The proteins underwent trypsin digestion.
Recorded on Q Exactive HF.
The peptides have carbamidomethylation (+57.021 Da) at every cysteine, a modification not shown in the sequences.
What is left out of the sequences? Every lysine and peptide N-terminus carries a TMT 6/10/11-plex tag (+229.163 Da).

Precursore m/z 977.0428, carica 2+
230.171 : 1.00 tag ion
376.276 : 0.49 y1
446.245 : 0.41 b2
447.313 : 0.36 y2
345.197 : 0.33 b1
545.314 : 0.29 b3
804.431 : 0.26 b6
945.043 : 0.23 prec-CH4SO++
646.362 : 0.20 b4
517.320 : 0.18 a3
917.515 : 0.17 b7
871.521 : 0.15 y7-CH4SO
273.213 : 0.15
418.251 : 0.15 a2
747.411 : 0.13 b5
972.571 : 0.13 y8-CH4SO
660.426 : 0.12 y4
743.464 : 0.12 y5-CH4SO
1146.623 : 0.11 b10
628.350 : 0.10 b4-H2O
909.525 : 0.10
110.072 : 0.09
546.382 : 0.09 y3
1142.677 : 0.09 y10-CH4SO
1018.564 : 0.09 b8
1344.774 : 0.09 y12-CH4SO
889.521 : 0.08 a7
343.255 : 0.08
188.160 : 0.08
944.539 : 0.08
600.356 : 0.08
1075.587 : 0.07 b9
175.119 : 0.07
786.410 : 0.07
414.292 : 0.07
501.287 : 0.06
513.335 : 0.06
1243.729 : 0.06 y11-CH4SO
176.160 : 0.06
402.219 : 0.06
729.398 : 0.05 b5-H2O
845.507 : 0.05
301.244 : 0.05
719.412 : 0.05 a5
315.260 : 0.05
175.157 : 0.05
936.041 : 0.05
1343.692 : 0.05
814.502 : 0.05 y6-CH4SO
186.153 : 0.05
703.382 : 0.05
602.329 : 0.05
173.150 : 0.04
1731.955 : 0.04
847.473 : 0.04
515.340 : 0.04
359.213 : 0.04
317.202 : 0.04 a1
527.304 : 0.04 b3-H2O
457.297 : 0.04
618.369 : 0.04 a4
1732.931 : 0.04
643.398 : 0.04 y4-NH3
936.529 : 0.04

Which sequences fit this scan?
DTVTTGLTGAM(+15.99)NVAK (confidence 99%)

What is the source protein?
Perilipin-4 (Plin4, O88492), residues 264 to 278.

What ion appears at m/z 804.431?
At m/z 804.431 the ion is b6, which denotes the first 6 residues (DTVTTG), charge 1+.

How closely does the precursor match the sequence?
Calculated m/z: 977.0400; error: +2.9 ppm.